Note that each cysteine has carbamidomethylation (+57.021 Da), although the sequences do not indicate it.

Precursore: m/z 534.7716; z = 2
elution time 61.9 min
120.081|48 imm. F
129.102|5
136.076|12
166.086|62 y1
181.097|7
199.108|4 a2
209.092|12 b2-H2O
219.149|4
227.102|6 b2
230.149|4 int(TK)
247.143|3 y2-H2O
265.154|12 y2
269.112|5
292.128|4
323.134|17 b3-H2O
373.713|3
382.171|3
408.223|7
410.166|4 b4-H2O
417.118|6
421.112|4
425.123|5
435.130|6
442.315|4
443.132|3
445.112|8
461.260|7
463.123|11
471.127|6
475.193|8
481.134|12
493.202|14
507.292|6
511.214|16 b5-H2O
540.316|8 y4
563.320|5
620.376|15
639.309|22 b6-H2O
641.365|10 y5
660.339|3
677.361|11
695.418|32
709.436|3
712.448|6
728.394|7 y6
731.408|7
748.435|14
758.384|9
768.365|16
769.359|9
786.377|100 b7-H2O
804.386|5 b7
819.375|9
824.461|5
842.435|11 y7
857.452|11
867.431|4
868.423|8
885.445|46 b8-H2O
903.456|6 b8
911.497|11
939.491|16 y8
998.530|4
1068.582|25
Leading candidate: EPNSTKFVF
Assignment confidence: 99%
Formula: C50H73N11O15; Monoisotopic mass: 1067.5288 Da; Precursor mass error: -0.1 ppm; Share of listed intensity explained: 54%; Bonds covered: 7 of 8; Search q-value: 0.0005; Protein match: SWI/SNF-related matrix-associated actin-dependent regulator of chromatin subfamily A member 5 (SMARCA5, O60264); Location: 547-555; Protein's organism: Homo sapiens; Precursor neutral mass: 1067.529 Da; Order taken from the database: K6-F7

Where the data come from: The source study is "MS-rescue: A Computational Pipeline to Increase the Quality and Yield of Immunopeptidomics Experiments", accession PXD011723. In terms of species, the sample is from Homo sapiens. No protease digestion was performed before the peptides were measured. The instrument was Orbitrap Fusion Lumos.